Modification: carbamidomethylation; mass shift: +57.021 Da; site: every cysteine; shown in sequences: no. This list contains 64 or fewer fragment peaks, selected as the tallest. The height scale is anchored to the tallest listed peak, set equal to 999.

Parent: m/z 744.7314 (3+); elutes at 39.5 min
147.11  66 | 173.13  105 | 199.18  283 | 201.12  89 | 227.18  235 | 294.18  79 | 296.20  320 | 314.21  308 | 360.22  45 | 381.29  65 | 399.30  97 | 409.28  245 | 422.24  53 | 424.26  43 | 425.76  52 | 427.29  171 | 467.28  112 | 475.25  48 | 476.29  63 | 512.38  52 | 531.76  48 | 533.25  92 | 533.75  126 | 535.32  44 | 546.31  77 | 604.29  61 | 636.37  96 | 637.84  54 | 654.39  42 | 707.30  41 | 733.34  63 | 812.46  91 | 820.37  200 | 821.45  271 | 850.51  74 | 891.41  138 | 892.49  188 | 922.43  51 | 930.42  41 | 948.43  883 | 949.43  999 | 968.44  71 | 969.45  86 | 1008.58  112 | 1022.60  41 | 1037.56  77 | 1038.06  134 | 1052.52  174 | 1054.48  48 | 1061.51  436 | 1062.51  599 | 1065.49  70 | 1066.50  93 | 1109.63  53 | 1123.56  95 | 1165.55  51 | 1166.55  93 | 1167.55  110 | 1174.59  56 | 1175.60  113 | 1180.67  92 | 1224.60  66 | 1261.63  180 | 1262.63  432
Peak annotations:
y1 147.11
y2 294.18
y3 422.24
y4 535.32
y5 636.37
y7 821.45
y8 892.49
y9 1052.52
y10 1123.56
y11 1224.60
y19 2+ 1037.56
b8 812.46
b10 1008.58
b11 1109.63
b12 1180.67
y11-NH3 2+ 604.29
b11-H2O 2+ 546.31
y19 2+ iso1 1038.06
Peptide call: SAPSIRLSPVTACAGQTLQFK
Est. probability: 99%
Other candidates: none in contention
Molecular formula: C97H162N28O30S; Calculated monoisotopic mass: 2231.1732 Da; Mass error: -0.4 ppm; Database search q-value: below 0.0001; Protein: NHL repeat-containing protein 2 (NHLRC2, Q8NBF2); Protein positions: 597-617
Probably co-isolated: LLSILGASEEDNVK (2+), giving b2 227.18, b3 314.21, y3 360.22, b4 427.29, y4 475.25, y6 733.34, y7 820.37, y8 891.41, y9 948.43, y10 1061.51, y11 1174.59, y12 1261.63

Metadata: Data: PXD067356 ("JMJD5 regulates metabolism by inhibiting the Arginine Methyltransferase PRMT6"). The study covers Homo sapiens and Mus musculus. Conditions of this sample: genotype: JMJD5 catalytically dead mutant. Peptides were produced with trypsin as the protease. Fragment spectra were generated by HCD and measured on Orbitrap Fusion Lumos.